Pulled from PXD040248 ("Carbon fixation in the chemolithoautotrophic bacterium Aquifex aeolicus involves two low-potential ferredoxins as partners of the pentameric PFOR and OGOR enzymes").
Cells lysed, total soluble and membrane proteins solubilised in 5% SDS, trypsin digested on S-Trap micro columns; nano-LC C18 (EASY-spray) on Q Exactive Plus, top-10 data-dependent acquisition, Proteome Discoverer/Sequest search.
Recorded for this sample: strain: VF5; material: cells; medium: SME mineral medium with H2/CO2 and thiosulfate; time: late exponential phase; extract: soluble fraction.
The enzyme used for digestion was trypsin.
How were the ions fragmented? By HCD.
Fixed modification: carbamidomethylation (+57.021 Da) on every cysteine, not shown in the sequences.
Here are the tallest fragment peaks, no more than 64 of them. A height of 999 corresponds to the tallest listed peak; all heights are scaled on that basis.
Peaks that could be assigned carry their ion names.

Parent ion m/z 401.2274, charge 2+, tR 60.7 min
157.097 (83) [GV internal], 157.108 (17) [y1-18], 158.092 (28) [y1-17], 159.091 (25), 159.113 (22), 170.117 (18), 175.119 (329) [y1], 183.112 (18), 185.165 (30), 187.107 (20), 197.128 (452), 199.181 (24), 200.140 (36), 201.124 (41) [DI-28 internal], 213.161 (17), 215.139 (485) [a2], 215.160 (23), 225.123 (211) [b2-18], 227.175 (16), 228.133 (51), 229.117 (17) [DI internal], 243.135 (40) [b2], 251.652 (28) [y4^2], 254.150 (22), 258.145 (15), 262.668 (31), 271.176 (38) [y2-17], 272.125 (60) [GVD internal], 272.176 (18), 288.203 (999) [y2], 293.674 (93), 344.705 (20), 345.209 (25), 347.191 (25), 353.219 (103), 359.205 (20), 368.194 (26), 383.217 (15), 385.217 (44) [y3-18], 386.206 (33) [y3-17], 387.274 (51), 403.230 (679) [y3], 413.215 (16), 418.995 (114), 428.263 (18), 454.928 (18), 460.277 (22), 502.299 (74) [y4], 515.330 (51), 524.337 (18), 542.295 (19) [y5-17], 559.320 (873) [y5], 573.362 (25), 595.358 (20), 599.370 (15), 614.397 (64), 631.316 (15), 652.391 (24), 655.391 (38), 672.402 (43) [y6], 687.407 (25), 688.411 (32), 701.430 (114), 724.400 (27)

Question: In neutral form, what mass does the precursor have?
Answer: Neutral mass: 800.440 Da; formula: (m/z − 1.00728) × 2.

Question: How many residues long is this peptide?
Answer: 7 residues in total.

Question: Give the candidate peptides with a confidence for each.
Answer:
1. ELGVDIR | 0.95

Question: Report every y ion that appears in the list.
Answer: y1, y2, y3, y4, y5 and y6.

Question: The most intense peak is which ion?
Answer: Peak at m/z 288.203, assigned y2: the last 2 residues (IR), charge 1+.

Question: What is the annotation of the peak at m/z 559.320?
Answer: Assignment for m/z 559.320: y5, i.e. the last 5 residues (GVDIR), charge 1+.

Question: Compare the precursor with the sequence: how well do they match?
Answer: Taking 401.2269 as the calculated m/z, the error equals +1.3 ppm.